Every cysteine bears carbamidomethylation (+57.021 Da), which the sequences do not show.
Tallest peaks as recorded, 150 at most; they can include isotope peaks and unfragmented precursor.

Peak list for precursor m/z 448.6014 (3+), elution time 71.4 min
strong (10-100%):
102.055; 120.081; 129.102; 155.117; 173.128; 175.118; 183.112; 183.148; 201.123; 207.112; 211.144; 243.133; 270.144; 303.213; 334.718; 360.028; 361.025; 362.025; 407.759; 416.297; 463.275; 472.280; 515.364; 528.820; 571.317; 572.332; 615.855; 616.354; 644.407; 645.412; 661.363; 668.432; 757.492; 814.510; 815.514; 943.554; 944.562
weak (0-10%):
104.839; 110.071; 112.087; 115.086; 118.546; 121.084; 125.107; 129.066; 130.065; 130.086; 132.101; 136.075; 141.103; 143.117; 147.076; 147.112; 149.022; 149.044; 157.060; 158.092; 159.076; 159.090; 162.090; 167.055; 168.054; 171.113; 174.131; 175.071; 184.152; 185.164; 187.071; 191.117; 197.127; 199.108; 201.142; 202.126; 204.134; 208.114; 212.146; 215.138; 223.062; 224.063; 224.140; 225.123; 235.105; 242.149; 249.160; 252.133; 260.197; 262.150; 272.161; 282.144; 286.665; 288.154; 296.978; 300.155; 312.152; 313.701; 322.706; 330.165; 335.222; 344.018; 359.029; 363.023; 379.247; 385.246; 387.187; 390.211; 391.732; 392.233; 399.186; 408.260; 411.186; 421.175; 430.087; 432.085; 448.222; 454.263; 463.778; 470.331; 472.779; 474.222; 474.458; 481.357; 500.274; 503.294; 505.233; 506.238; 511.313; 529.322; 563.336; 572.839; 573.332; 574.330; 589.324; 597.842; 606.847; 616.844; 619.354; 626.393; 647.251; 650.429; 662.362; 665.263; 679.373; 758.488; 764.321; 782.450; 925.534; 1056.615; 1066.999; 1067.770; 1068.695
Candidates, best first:
1. LSSLEGIEVLKR (99%)
Modified residues: none
Theoretical neutral mass: 1342.7820 Da
Share of listed intensity explained: 58%
Source protein: Ig-like domain-containing protein (MARPO_0023s0068, A0A2R6XCJ3)
Organism: Marchantia polymorpha
Measured neutral mass: 1342.782 Da
Residues whose order the peaks leave open: none
Peak annotations: 102.06: imm. E, 112.09: imm. R-NH3, 143.12: int GI-CO, 147.08: int SS-CO, 157.06: int SS-H2O, 158.09: y1-NH3, 159.08: int EG-CO, 171.11: int GI, 173.13: a2, 174.13: a2 isotope, 175.07: int SS, 175.12: y1, 183.11: b2-H2O, 187.07: int EG, 201.12: b2, 202.13: b2 isotope, 215.14: int LE-CO, 225.12: int LE-H2O, 243.13: int LE, 270.14: b3-H2O, 282.14: int LEG-H2O, 288.15: b3, 300.16: int LEG, 303.21: y2, 312.15: int SLE-H2O, 313.70: y5-H2O++, 322.71: y5++, 330.17: int SLE, 379.25: y6++, 387.19: int SLEG, 407.76: y7++, 408.26: y7++ isotope, 416.30: y3, 463.28: y8-H2O++, 463.78: y8-H2O++ isotope, 472.28: y8++, 472.78: y8++ isotope, 515.36: y4, 528.82: y9++, 529.32: y9++ isotope, 563.34: y10-H2O++, 572.33: y10++, 572.84: y10++ isotope, 606.85: y11-H2O++, 615.86: y11++, 616.35: y11++ isotope, 626.39: y5-H2O, 644.41: y5, 645.41: y5 isotope, 757.49: y6, 814.51: y7, 815.51: y7 isotope, 943.55: y8, 944.56: y8 isotope
Probable second peptide in the scan: SFSALWGK, 2+, precursor 448.24. Ions: 147.11: y1, 204.13: y2, 235.11: b2, 390.21: y3, 503.29: y4, 574.33: y5, 661.36: y6

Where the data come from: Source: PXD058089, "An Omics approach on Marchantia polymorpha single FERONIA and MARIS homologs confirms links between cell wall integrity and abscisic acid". The sample comes from Marchantia polymorpha. Experimental condition: run type: fraction series; material: thallus with rhizoids; pooled conditions: Tak-1, Tak-2, Mpfer-1, Mpmri-1; extract: strong cation exchange fractionation; fraction: SCX fraction 8. Proteins were proteolysed with trypsin. The mass spectrometer used was Q Exactive Plus, with HCD as the fragmentation method.